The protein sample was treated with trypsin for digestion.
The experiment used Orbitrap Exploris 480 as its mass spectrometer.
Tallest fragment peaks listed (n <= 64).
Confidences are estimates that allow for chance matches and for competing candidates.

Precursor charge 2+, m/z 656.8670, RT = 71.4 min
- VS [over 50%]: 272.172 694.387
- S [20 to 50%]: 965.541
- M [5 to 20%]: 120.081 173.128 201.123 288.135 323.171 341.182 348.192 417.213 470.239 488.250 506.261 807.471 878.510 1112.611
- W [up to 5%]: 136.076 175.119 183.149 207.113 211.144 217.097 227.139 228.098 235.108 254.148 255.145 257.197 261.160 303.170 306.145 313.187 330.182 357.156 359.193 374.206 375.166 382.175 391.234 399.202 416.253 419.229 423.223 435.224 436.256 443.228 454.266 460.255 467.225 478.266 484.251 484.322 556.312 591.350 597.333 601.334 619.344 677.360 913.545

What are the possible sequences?
SLFSAIPLPDPR
Posterior probability: 99%

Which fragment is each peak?
y6: 694.387
y2: 272.172
y9: 965.541
y7: 807.471
a2: 173.128
F immonium: 120.081
b5-H2O: 488.250
b2: 201.123
y10: 1112.611
y8: 878.510
int(FSA-H2O): 288.135
b5: 506.261
b4-H2O: 417.213
b3: 348.192
y1: 175.119
int(FSA): 306.145
int(FS-H2O): 217.097
y2-NH3: 255.145
a5: 478.266
y4-NH3: 467.225
y4: 484.251
int(IP): 211.144
b3-H2O: 330.182
int(FS): 235.108
b6-H2O: 601.334
int(PLPD): 423.223
int(LFSA): 419.229
y6-NH3: 677.360
y5: 597.333
int(IP-CO): 183.149
b4: 435.224
a6: 591.350
int(FS-CO): 207.113
b6: 619.344
int(LF): 261.160

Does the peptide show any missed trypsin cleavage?
No site was missed.